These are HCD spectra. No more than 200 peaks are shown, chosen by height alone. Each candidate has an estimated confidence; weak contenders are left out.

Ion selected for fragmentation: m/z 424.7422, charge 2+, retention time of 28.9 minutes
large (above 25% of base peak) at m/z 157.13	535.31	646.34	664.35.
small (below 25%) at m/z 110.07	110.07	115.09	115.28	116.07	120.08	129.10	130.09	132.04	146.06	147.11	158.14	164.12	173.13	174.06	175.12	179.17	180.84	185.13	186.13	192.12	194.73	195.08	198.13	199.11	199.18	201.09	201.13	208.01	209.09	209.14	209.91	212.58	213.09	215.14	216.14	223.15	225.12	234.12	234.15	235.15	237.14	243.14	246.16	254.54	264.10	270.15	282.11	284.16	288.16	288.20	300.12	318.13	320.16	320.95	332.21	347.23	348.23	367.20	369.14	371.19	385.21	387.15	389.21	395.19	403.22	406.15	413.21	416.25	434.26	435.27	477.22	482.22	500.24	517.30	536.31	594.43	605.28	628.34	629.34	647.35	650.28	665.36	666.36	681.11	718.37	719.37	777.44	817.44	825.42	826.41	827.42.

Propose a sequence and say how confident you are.
ALETSLSK
Chance of being right: 99%

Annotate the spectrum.
129.10 y1-18 | 130.09 y1-17 | 147.11 y1 | 157.13 a2 | 158.14 a2 M+1 | 173.13 internal-SL-28 | 185.13 b2 | 186.13 b2 M+1 | 201.13 internal-SL | 215.14 internal-LE-28 | 216.14 y2-18 | 225.12 internal-LE-18 | 234.15 y2 | 235.15 y2 M+1 | 243.14 internal-LE | 270.15 internal-SLS-18 | 288.16 internal-SLS | 300.12 internal-ETS-18 | 318.13 internal-ETS | 347.23 y3 | 348.23 y3 M+1 | 389.21 internal-TSLS | 416.25 y4-18 | 434.26 y4 | 435.27 y4 M+1 | 517.30 y5-18 | 535.31 y5 | 536.31 y5 M+1 | 646.34 y6-18 | 647.35 y6-18 M+1 | 664.35 y6 | 665.36 y6 M+1 | 666.36 y6 M+2 | 777.44 y7

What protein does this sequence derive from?
Intercellular adhesion molecule 3 (ICAM3, P32942), residues 64 to 71.

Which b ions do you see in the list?
b2.

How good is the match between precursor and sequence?
The calculated value is m/z 424.7398, and the resulting error is +5.6 ppm.